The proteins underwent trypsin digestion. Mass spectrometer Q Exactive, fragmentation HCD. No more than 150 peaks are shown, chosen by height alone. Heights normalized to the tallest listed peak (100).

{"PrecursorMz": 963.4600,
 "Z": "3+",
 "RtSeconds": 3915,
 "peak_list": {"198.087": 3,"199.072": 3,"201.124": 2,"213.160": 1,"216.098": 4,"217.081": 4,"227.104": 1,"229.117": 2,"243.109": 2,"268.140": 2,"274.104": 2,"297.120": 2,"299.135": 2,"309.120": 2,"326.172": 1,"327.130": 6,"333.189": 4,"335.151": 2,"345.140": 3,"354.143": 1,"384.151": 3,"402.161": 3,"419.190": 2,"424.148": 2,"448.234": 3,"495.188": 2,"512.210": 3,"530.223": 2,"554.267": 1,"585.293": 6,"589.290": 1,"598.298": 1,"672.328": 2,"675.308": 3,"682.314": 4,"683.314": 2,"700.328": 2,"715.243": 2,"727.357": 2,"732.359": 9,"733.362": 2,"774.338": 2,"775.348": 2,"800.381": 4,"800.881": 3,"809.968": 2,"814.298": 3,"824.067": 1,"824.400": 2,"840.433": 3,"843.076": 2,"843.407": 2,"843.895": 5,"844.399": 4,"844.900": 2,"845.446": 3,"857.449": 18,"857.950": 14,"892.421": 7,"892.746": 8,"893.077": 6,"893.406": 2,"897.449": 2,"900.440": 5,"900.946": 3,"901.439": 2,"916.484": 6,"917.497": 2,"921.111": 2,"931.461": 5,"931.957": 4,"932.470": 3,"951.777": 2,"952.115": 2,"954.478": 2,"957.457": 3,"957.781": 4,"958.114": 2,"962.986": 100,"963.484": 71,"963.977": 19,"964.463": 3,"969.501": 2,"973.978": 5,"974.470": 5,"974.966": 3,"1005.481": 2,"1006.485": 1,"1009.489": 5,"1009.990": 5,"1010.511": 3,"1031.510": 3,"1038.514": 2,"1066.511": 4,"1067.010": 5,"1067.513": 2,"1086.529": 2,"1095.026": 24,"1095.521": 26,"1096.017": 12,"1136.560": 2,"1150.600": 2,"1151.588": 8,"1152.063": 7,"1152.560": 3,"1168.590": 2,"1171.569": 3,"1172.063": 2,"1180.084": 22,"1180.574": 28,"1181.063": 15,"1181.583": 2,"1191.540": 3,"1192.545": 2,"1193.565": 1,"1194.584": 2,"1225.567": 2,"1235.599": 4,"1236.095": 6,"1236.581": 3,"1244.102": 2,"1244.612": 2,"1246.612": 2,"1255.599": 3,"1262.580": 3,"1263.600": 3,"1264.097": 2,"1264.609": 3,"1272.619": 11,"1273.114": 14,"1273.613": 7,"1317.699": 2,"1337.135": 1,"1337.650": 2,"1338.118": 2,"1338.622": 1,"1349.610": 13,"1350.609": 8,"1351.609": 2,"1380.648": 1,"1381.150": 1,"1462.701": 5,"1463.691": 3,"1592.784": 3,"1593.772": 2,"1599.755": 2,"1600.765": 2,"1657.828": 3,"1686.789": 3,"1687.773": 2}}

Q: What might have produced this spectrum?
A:
1) GASEGQGLGNAFLSHISAC(+57.02)DAIFHLC(+57.02)R: high, 99%

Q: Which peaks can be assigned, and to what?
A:
- 335.151: y2
- 448.234: y3
- 585.293: y4
- 732.359: y5
- 845.446: y6
- 916.484: y7
- 1031.510: y8
- 1191.540: y9
- 1262.580: y10
- 1349.610: y11
- 675.308: y11²⁺
- 1462.701: y12
- 1599.755: y13
- 800.381: y13²⁺
- 1686.789: y14
- 843.895: y14²⁺
- 900.440: y15²⁺
- 973.978: y16²⁺
- 1009.489: y17²⁺
- 1066.511: y18²⁺
- 1095.026: y19²⁺
- 1180.084: y21²⁺
- 1244.102: y22²⁺
- 1272.619: y23²⁺
- 1337.135: y24²⁺
- 1380.648: y25²⁺
- 216.098: b3
- 345.140: b4
- 402.161: b5
- 530.223: b6
- 700.328: b8
- 1171.569: y21-NH3²⁺
- 1235.599: y22-NH3²⁺
- 1263.600: y23-H2O²⁺
- 198.087: b3-H2O
- 327.130: b4-H2O
- 384.151: b5-H2O
- 512.210: b6-H2O
- 682.314: b8-H2O
- 672.328: a8
- 957.457: p-H2O³⁺
- 199.072: internal-SE-H2O
- 201.124: internal-LS
- 217.081: internal-SE
- 243.109: internal-GQG
- 274.104: internal-SEG
- 683.314: b8-H2O M+1
- 733.362: y5 M+1
- 800.881: y13²⁺ M+1
- 844.399: y14²⁺ M+1
- 844.900: y14²⁺ M+2
- 900.946: y15²⁺ M+1
- 1009.990: y17²⁺ M+1
- 1067.010: y18²⁺ M+1
- 1067.513: y18²⁺ M+2
- 1095.521: y19²⁺ M+1
- 1096.017: y19²⁺ M+2
- 1172.063: y21-NH3²⁺ M+1
- 1192.545: y9 M+1
- 1236.095: y22-NH3²⁺ M+1
- 1244.612: y22²⁺ M+1
- 1264.097: y23-H2O²⁺ M+1
- 1264.609: y23-H2O²⁺ M+2
- 1273.114: y23²⁺ M+1
- 1273.613: y23²⁺ M+2
- 1350.609: y11 M+1
- 1351.609: y11 M+2
- 1381.150: y25²⁺ M+1
- 1600.765: y13 M+1

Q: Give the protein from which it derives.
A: Obg-like ATPase 1 (PSYICH_LOCUS1625, A0A9P0G7E7), residues 98 to 124.

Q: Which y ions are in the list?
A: y2, y3, y4, y5, y6, y7, y8, y9, y10, y11, y12, y13, y14, y15, y16, y17, y18, y19, y21, y22, y23, y24 and y25.